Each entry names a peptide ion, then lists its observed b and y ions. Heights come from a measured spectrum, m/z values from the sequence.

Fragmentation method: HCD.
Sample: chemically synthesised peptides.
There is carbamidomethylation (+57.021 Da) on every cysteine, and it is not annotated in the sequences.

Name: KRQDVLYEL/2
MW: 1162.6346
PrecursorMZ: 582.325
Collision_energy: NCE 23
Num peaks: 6
261.145 9 y2
424.208 9 y3
452.256 18 b7++
516.777 100 b8++
740.441 27 b6
903.505 36 b7

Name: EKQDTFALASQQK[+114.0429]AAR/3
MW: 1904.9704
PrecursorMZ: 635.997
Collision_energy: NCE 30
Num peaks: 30
175.119 18 y1
246.156 17 y2
258.145 5 b2
317.193 32 y3
344.198 3 y5++
386.203 10 b3
408.228 4 y6++
410.695 7 b7++
451.744 30 y7++
467.237 11 b8++
487.262 18 y8++
501.230 4 b4
543.804 10 y9++
559.331 44 y4
579.323 8 y10++
602.278 6 b5
687.390 68 y5
703.381 4 y12++
749.346 9 b6
760.894 9 y13++
815.448 41 y6
820.384 42 b7
824.924 10 y14++
902.480 100 y7
933.468 18 b8
973.517 67 y8
1004.505 8 b9
1086.601 20 y9
1091.537 3 b10
1157.639 7 y10

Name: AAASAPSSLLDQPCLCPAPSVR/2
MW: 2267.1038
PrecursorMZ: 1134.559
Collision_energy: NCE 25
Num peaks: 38
143.081 2 b2
175.119 12 y1
214.119 5 b3
274.187 3 y2
301.151 10 b4
361.219 2 y3
372.188 26 b5
458.272 50 y4
469.241 2 b6
529.309 3 y5
556.273 4 b7
626.362 62 y6
643.305 5 b8
756.389 10 b9
786.393 34 y7
813.411 1 y14++
869.473 9 b10
899.477 6 y8
948.969 89 y17++
984.500 27 b11
1028.004 5 y19++
1059.507 4 y9
1063.522 6 y20++
1112.558 29 b12
1156.560 100 y10
1209.611 1 b13
1284.619 24 y11
1369.642 2 b14
1399.646 32 y12
1482.726 6 b15
1512.730 24 y13
1625.814 8 y14
1642.756 8 b16
1712.846 6 y15
1799.878 2 y16
1810.846 4 b18
1896.931 26 y17
1967.968 1 y18

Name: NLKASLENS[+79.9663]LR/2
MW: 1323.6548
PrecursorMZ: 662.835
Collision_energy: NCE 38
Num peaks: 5
175.119 88 y1
228.134 54 b2
288.203 100 y2
427.266 32 b4
969.440 33 y8

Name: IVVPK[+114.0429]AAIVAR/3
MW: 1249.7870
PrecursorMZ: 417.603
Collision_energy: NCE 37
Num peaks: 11
175.119 39 y1
213.160 63 b2
246.156 16 y2
345.224 36 y3
421.764 5 y7++
458.309 30 y4
470.290 94 y8++
529.346 56 y5
600.383 100 y6
842.521 50 y7
939.573 36 y8

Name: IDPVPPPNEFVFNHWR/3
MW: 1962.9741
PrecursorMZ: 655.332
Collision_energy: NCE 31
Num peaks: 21
175.119 5 y1
229.118 8 b2
306.654 1 y4++
326.171 8 b3
361.198 3 y2
380.188 2 y5++
425.239 3 b4
498.257 3 y3
612.300 5 y4
624.799 3 y9++
673.325 30 y10++
721.852 87 y11++
759.369 10 y5
770.378 100 y12++
819.912 1 y13++
858.437 5 y6
1005.505 4 y7
1134.548 2 y8
1248.591 2 y9
1345.644 13 y10
1442.696 3 y11

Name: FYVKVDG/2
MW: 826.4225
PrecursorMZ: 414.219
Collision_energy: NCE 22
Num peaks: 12
191.066 4 y2
290.135 2 y3
311.139 26 b2
340.684 3 y6++
376.703 3 b6++
410.207 1 b3
418.230 14 y4
517.298 100 y5
538.302 1 b4
637.371 3 b5
680.361 36 y6
752.398 3 b6